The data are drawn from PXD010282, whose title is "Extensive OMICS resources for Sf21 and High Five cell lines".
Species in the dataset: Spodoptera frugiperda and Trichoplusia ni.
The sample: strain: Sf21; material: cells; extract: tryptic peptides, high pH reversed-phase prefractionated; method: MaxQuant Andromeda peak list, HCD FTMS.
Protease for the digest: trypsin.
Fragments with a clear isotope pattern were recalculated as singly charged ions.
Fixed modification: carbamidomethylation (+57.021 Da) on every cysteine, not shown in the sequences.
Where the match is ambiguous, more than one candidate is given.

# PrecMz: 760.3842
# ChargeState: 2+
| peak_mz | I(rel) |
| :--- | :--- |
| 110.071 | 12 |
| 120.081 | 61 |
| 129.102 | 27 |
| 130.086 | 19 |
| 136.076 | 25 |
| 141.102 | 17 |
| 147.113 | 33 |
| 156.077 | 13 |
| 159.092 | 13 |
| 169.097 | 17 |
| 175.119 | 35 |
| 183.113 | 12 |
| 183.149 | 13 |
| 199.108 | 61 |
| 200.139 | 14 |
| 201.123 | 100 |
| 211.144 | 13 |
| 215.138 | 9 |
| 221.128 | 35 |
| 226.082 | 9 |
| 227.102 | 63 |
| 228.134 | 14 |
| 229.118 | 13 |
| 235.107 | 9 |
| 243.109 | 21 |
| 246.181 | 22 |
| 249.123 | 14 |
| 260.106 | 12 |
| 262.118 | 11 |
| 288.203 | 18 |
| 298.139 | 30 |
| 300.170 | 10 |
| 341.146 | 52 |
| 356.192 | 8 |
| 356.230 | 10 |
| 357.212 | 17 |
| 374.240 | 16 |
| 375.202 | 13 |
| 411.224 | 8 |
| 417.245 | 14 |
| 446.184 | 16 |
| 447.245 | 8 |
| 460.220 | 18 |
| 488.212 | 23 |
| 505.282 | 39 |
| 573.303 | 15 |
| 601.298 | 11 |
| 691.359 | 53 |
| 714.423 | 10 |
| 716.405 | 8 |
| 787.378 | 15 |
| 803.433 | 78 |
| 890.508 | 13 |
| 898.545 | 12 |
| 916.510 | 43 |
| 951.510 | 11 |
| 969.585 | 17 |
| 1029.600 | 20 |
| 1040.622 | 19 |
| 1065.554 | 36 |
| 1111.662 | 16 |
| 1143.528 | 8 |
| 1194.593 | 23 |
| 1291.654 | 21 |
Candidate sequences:
- DLPENFLWMQVK 99%
Mods: none | Formula: C71H106N16O19S | Matched intensity: 45% | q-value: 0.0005 | Observed mass: 1518.754 Da | Residues the ladder does not order: D1-L2, F6-L7
Interpreted peaks:
- y1, 147.113
- y2, 246.181
- y3, 374.240
- y4, 505.282
- y5, 691.359
- y7, 951.510
- y8, 1065.554
- y9, 1194.593
- y10, 1291.654
- b2, 229.118
- y1-H2O, 129.102
- y1-NH3, 130.086
- y3-H2O, 356.230
- y3-NH3, 357.212
- a2, 201.123
- internal PEN, 341.146
- internal NFL, 375.202
- internal WMQ, 446.184
- internal PENF, 488.212
- internal PENFL, 601.298
- internal PENFLW, 787.378
- F immonium, 120.081
- W immonium, 159.092